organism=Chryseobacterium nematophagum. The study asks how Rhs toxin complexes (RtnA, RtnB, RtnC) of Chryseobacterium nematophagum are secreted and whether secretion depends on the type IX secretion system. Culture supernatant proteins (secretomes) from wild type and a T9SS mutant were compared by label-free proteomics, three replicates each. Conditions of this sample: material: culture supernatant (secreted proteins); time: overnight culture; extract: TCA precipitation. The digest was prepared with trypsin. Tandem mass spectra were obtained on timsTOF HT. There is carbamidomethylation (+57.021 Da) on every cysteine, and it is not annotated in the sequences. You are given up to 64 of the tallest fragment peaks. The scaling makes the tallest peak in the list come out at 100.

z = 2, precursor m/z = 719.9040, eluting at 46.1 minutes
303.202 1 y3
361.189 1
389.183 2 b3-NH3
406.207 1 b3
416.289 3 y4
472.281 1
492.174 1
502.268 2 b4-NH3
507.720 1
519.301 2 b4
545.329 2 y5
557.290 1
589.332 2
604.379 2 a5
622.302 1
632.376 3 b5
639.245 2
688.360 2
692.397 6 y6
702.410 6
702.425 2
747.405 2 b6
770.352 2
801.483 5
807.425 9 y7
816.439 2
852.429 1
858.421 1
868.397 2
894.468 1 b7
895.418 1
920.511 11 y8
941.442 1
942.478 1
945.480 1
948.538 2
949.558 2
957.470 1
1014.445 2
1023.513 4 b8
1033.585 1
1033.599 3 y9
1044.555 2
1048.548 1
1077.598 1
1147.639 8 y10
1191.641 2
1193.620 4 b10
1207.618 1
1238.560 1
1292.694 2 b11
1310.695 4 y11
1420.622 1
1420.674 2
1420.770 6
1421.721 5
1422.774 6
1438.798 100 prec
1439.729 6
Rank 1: KYNLIDFELGVK (confident)
Monoisotopic mass: 1437.7868 Da
Precursor error: +4.6 ppm
Backbone bonds with an ion: 11 of 11
Precursor neutral mass: 1437.793 Da
Order not fixed by the main ion series: none